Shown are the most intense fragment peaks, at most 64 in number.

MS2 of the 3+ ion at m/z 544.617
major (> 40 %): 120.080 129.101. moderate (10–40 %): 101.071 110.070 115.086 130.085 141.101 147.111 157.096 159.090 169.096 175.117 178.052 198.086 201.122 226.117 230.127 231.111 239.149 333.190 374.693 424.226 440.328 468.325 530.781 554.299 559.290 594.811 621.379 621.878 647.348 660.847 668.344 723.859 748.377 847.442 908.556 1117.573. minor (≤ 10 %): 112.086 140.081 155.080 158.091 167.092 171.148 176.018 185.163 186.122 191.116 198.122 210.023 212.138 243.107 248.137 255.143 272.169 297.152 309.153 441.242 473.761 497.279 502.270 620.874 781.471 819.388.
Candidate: APQFAGGGVVH[+57.0215]GPQPR (very likely, 90%)
Explained intensity: 63% | Cleavages seen: 13 of 15 | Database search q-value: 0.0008 | Residues the ladder does not order: A1-P2, P13-Q14
Marked peaks:
- 101.071: imm Q
- 110.070: imm H
- 112.086: imm R-NH3
- 120.080: imm F
- 129.101: internal GV-CO
- 141.101: a2
- 155.080: internal GP
- 157.096: internal GV
- 158.091: y1-NH3
- 169.096: b2
- 175.117: y1
- 198.122: internal PQ-CO
- 226.117: internal PQ
- 243.107: internal AGGG
- 255.143: y2-NH3
- 272.169: y2
- 297.152: b3
- 374.693: y6++
- 424.226: y7++
- 473.761: y8++
- 497.279: y4
- 502.270: y9++
- 530.781: y10++
- 554.299: y5
- 559.290: y11++
- 594.811: y12++
- 668.344: y13++
- 723.859: y14-NH3++
- 748.377: y6
- 847.442: y7
- 1117.573: y11

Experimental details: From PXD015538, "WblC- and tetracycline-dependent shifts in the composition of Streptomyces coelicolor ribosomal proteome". Sample source (organism): Streptomyces coelicolor A3(2). Sample conditions: strain: A3(2); material: 70S ribosome fraction; genotype: wild type; treatment: untreated. Proteolysis was carried out with trypsin. Spectra were acquired by HCD fragmentation; the instrument was Q Exactive.